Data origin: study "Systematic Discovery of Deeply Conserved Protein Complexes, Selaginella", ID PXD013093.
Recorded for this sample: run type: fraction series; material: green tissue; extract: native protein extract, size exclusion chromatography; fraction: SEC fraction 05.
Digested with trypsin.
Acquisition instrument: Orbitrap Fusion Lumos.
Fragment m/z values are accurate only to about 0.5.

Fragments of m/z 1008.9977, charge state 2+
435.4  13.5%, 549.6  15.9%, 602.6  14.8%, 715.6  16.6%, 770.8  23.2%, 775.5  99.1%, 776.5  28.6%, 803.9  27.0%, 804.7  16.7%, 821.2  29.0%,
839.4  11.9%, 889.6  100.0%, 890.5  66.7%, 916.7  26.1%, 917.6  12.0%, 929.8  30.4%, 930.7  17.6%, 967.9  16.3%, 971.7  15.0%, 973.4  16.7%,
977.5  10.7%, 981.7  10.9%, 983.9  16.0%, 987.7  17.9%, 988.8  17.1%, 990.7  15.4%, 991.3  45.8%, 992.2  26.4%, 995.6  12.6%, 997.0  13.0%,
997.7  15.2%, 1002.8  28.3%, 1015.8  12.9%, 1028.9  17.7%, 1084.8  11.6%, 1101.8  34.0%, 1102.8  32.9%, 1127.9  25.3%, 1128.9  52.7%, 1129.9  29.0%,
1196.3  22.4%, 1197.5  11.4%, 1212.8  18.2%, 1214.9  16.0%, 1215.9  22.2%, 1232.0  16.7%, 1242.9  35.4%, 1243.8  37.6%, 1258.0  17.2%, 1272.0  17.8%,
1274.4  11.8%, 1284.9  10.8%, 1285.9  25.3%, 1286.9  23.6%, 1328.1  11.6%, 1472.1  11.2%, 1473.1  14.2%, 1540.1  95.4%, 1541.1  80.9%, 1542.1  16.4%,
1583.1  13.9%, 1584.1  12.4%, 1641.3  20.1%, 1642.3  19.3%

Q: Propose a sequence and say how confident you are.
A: MDADLWALVLNPENPYR [confident]

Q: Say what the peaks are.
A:
y3: 435.4
y4: 549.6
y6: 775.5
y7: 889.6
y8: 1002.8
y9: 1101.8
y10: 1214.9
y11: 1285.9
y12: 1472.1
b8: 916.7
b9: 1015.8
b10: 1128.9
b11: 1242.9
b14: 1583.1
y9-NH3: 1084.8
b9-H2O: 997.7
y6 isotope: 776.5
y7 isotope: 890.5
b8 isotope: 917.6
b10 isotope: 1129.9
y11 isotope: 1286.9
b14 isotope: 1584.1

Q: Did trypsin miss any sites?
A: No missed sites.

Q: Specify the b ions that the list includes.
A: b8, b9, b10, b11 and b14.

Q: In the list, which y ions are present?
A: y3, y4, y6, y7, y8, y9, y10, y11 and y12.

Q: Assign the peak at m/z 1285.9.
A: The signal at m/z 1285.9 corresponds to y11, namely the last 11 residues (ALVLNPENPYR), charge 1+.